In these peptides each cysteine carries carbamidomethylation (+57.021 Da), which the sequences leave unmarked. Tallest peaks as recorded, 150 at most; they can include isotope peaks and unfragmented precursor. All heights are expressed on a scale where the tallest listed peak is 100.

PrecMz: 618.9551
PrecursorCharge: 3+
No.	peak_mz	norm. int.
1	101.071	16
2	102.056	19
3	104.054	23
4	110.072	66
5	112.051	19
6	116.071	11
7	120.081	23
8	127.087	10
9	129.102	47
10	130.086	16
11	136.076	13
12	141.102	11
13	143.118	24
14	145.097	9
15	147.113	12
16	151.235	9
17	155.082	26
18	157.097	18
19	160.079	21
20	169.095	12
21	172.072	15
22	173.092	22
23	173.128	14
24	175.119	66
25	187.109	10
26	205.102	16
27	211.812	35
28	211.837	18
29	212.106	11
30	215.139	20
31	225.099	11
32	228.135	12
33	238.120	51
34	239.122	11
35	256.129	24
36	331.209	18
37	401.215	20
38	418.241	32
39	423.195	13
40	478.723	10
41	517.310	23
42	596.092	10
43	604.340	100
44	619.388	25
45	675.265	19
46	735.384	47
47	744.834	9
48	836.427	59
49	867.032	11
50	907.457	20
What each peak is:
| m/z | ion |
|---|---|
| 175.119 | y1 +R |
| 331.209 | y3 +GV |
| 418.241 | y4 +S |
| 517.310 | y5 +V |
| 604.340 | y6 +S |
| 735.384 | y7 +M |
| 836.427 | y8 +T |
| 907.457 | y9 +A |
| 401.215 | y4-17 |
| 675.265 | b7-18 |
| 238.120 | int PGT-18 |
| 256.129 | int PGT |
| 101.071 | immonium Q |
| 104.054 | immonium M |
| 239.122 | int PGT-18 isotope |
Sequence: M[Oxidation]TMQGGAPGTATMSVSGVR (confidence 45%); alternatively MTM[Oxidation]QGGAPGTATMSVSGVR (confidence 45%)
Positional isomers that this scan does not fully resolve.
Protein match: Membrane protein (H16_A0993, Q0KCY5)
Observed mass: 1853.843 Da

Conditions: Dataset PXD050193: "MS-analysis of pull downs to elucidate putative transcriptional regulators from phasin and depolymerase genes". This one is from Cupriavidus necator H16. The sample: strain: Re2058/pCB113 (derived from H16); material: promoter pull-down eluate from crude protein extract; medium: mineral salts medium with canola oil and urea; treatment: promoter DNA pull-down. The proteins had been digested by trypsin. Measured on Q Exactive HF. Charge deconvolution was applied to those fragments whose charge was readable.